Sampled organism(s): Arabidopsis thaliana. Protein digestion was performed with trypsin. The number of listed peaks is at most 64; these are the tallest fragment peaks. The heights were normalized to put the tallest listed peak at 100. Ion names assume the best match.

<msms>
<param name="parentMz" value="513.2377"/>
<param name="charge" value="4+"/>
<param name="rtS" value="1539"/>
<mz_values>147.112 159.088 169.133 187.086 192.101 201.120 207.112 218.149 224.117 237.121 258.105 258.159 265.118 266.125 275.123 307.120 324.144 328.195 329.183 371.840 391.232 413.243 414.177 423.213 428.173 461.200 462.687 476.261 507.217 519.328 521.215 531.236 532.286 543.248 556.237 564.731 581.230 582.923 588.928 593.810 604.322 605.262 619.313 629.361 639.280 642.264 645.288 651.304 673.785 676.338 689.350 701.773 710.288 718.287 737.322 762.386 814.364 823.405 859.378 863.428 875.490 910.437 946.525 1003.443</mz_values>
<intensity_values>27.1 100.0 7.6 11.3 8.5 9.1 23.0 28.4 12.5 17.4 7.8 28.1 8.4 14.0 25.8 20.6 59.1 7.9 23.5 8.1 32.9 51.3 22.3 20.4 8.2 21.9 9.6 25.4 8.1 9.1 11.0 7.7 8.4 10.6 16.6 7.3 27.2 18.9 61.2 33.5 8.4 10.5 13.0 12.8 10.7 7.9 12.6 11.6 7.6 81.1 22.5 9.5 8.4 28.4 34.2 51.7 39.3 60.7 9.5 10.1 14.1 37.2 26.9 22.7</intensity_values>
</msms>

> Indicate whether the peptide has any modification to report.
No, none.

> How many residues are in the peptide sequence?
It has 17 residues.

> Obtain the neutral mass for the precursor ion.
2048.922 Da, from (m/z − 1.00728) × 4.

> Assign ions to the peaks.
147.112 -> y1+ +K, 218.149 -> y2+ +A, 532.286 -> y4+ +WQ, 619.313 -> y5+ +S, 676.338 -> y6+ +G, 823.405 -> y7+ +F, 910.437 -> y8+ +S, 814.364 -> y14++, 543.248 -> y14+++, 588.928 -> y15+++ +H, 423.213 -> b3+ +VWH, 1003.443 -> b8+, 201.120 -> y2-NH3+, 328.195 -> y3-H2O+, 329.183 -> y3-NH3+, 737.322 -> y13-NH3++, 605.262 -> b10-H2O++, 258.159 -> a2+, 461.200 -> WHH internal

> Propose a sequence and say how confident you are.
VWHHQEADHSFGSWQAK
Confidence: near certain, 99%

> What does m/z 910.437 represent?
The peak at m/z 910.437 is y8+: the last 8 residues (SFGSWQAK), charge 1+.

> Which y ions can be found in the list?
y1, y2, y4, y5, y6, y7, y8, y14 and y15.

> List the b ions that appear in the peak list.
b3 and b8.

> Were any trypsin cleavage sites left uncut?
Missed cleavages: none.